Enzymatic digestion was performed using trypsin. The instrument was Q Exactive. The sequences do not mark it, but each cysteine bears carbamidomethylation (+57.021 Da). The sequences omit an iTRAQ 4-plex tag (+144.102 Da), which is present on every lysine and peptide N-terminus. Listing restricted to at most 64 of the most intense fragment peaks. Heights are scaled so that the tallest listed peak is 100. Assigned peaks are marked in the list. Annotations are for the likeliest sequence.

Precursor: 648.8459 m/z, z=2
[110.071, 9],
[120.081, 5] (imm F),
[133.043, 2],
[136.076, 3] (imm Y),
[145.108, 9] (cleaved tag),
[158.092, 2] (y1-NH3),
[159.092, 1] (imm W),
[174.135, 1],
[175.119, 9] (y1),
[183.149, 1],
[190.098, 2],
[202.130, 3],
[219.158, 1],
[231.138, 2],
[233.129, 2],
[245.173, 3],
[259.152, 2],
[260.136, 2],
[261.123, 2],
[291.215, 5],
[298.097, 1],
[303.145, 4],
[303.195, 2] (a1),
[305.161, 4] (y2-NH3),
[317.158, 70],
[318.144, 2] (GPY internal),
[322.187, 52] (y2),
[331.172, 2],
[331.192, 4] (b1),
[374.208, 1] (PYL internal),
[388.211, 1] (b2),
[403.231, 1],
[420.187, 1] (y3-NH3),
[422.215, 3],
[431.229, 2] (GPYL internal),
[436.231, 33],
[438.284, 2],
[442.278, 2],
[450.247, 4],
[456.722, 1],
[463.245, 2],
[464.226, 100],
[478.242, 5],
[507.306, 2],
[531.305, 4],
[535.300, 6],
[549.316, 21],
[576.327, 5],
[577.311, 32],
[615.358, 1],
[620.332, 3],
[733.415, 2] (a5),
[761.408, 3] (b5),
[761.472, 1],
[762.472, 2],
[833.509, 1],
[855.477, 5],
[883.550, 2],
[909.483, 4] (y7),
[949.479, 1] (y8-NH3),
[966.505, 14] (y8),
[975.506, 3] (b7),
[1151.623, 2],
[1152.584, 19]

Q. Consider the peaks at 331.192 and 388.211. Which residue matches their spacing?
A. gap=57.019; residue=glycine (G); residue mass=57.021

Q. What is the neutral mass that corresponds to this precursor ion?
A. Applying (m/z − 1.00728) × 2 yields 1295.677 Da.

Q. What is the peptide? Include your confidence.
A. WGPYLVDFR
ID confidence: confident, 99%

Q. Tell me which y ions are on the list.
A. y1, y2, y7 and y8.